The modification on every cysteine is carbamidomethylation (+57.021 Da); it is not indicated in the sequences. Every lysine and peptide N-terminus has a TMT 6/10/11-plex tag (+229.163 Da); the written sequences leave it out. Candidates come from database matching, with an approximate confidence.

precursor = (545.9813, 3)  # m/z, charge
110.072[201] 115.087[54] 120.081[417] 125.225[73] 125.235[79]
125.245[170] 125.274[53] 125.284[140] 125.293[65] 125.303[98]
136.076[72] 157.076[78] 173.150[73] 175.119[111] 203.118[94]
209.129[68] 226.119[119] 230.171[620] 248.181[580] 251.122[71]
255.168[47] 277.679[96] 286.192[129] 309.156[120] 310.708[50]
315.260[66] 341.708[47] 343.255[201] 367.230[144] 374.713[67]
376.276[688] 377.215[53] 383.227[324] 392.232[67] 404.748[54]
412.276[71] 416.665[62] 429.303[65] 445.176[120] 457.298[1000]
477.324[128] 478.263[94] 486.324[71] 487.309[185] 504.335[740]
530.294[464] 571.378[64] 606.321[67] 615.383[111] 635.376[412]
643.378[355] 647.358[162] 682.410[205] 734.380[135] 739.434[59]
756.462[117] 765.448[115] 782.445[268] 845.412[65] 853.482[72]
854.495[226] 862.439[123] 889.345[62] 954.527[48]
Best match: LNPQTAFMQK
ID confidence: high, 99%
Mods: only the fixed ones; Precursor error: +0.0 ppm; Source protein: Sterol carrier protein 2 (scp2a, A0A8C5AW63); Residues: 522-531; Neutral mass: 1634.922 Da
Marked peaks: 376.276 y1 +K | 504.335 y2 +Q | 635.376 y3 +M | 782.445 y4 +F | 853.482 y5 +A | 954.527 y6 +T | 343.255 b1 +L | 457.298 b2 +N | 682.410 b4 +PQ | 854.495 b6 +TA | 486.324 y2-H2O | 487.309 y2-NH3 | 765.448 b5-H2O | 315.260 a1 | 429.303 a2 | 226.119 int(PQ) | 120.081 imm. F | 230.171 intact tag

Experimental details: Sample origin: Gadus morhua. enzyme=trypsin. Run on Q Exactive, fragmented with HCD.